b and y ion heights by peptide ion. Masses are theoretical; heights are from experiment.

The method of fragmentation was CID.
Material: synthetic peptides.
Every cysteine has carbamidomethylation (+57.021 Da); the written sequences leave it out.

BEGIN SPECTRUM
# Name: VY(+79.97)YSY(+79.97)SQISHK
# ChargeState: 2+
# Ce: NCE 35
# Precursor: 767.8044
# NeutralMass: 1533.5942
Peak m/z|Abund|Ion
284.17|400|y2
343.11|6498|b2
371.20|2300|y3
471.71|200|y7(2+)
484.29|1400|y4
506.17|4399|b3
515.22|300|y8(2+)
593.20|1400|b4
596.76|3200|y9(2+)
612.35|1100|y5
694.75|600|b10(2+)
699.38|5297|y6
718.27|3798|y10(2+)
836.23|700|b5
923.26|200|b6
942.41|2600|y7
1029.44|5297|y8
1051.32|600|b7
1164.41|1800|b8
1192.50|9999|y9
1251.44|100|b9
1388.50|600|b10
1435.53|100|y10
END SPECTRUM

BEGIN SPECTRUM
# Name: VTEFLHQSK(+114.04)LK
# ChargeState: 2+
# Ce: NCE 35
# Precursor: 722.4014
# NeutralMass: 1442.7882
Peak m/z|Abund|Ion
260.20|400|y2
330.17|600|b3
359.22|200|y5(2+)
364.19|100|b6(2+)
427.75|1400|y6(2+)
428.22|400|b7(2+)
471.74|700|b8(2+)
477.23|1200|b4
484.29|900|y7(2+)
502.33|1400|y3
557.82|2700|y8(2+)
589.37|5000|y4
590.32|1700|b5
592.81|1000|b9(2+)
622.34|2900|y9(2+)
649.35|1000|b10(2+)
672.87|3000|y10(2+)
727.38|700|b6
854.48|9999|y6
855.44|4899|b7
942.47|800|b8
967.57|3501|y7
1114.64|1300|y8
1184.61|900|b9
1243.68|500|y9
1297.69|1899|b10
END SPECTRUM

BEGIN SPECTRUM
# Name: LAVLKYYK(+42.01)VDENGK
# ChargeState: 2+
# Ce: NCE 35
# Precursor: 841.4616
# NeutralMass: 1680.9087
Peak m/z|Abund|Ion
284.20|1100|b3
318.18|500|y3
397.28|1000|b4
416.21|100|y7(2+)
447.22|1400|y4
497.75|200|y8(2+)
511.31|200|b8(2+)
525.38|500|b5
560.84|100|b9(2+)
562.25|2600|y5
643.32|1400|y10(2+)
661.32|2099|y6
682.88|200|b11(2+)
688.44|2199|b6
699.87|2199|y11(2+)
739.90|200|b12(2+)
749.40|1200|y12(2+)
768.41|500|b13(2+)
784.92|1000|y13(2+)
831.42|3300|y7
851.50|700|b7
994.48|4899|y8
1021.61|1700|b8
1120.68|2600|b9
1157.55|9999|y9
1235.70|2300|b10
1285.64|3000|y10
1364.75|800|b11
1398.73|800|y11
1478.79|300|b12
1535.81|300|b13
END SPECTRUM

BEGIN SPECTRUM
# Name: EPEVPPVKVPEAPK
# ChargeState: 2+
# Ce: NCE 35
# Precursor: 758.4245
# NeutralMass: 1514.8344
Peak m/z|Abund|Ion
227.10|750|b2
244.17|250|y2
315.20|500|y3
356.15|2250|b3
438.74|500|b8(2+)
455.21|750|b4
531.32|6747|y10(2+)
541.30|1000|y5
580.86|1750|y11(2+)
640.37|250|y6
645.38|1000|y12(2+)
693.90|3750|y13(2+)
768.46|250|y7
964.58|750|y9
975.55|500|b9
1061.64|9999|y10
1160.70|1250|y11
1201.65|500|b11
1272.68|500|b12
1289.75|1500|y12
END SPECTRUM